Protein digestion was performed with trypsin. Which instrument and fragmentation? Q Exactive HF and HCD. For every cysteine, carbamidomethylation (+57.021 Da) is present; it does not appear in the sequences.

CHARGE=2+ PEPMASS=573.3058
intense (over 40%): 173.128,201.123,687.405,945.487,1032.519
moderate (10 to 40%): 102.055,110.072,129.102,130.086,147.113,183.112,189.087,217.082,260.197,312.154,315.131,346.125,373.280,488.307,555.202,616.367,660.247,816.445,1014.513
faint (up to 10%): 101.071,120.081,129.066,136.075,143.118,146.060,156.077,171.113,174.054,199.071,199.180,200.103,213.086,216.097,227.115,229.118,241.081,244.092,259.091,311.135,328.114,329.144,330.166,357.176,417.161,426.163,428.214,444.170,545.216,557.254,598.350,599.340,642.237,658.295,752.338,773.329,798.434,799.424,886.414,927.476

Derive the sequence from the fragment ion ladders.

With a charge of 2+, the precursor at m/z 573.3058 amounts to 1144.597 Da as a neutral molecule.

y series (read from the C-terminus; start 19.018, water plus a proton):
y1 147.113: +128.095 = K
y2 260.197: +113.084 = L/I
y3 373.280: +113.083 = L/I
y4 488.307: +115.027 = D
y5 616.367: +128.060 = Q
y6 687.405: +71.038 = A
y7 816.445: +129.040 = E
y8 945.487: +129.042 = E
y9 1032.519: +87.032 = S
Remaining mass between the last y ion and MH+: 113.09 = L/I

b ions, from the N-terminus, starting at a proton (1.007):
b2 201.123: +200.116 = a gap (could be L/I + S, or T + V, in either order)
b3 330.166: +129.043 = E
b? 773.329: +443.163 = a gap that this step does not resolve
b? 886.414: +113.085 = L/I
Gap from the last b ion to MH+ - H2O: 241.18 = a gap (could be K + L/I, in either order)

Calculated mass 1144.598 Da; matched peptide ISEEAQDLLK. Telling L from I takes more than these masses.

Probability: 99%
Peak identities: y9 = 1032.519, a2 = 173.128, b2 = 201.123, y8 = 945.487, y6 = 687.405, y7 = 816.445, y1 = 147.113, internal-SE = 217.082, immonium E = 102.055, y4 = 488.307, internal-SE-CO = 189.087, y3 = 373.280, b2-H2O = 183.112, y5 = 616.367, y2 = 260.197, internal-AQD = 315.131, b3-H2O = 312.154, y1-NH3 = 130.086, internal-SEE = 346.125, y1-H2O = 129.102, y9-H2O = 1014.513, y8-H2O = 927.476, internal-SEEA = 417.161, internal-AQ = 200.103, internal-EE-H2O = 241.081, y5-NH3 = 599.340, internal-SE-H2O = 199.071, immonium Q = 101.071, y7-H2O = 798.434, b7 = 773.329, internal-QD-CO = 216.097, internal-EAQ-H2O = 311.135, internal-QD = 244.092, internal-EE = 259.091, internal-DL = 229.118, internal-AQDL = 428.214, internal-QDL = 357.176, internal-EAQ = 329.144, internal-EAQD = 444.170, b8 = 886.414, b3 = 330.166, y5-H2O = 598.350, y7-NH3 = 799.424, internal-SEE-H2O = 328.114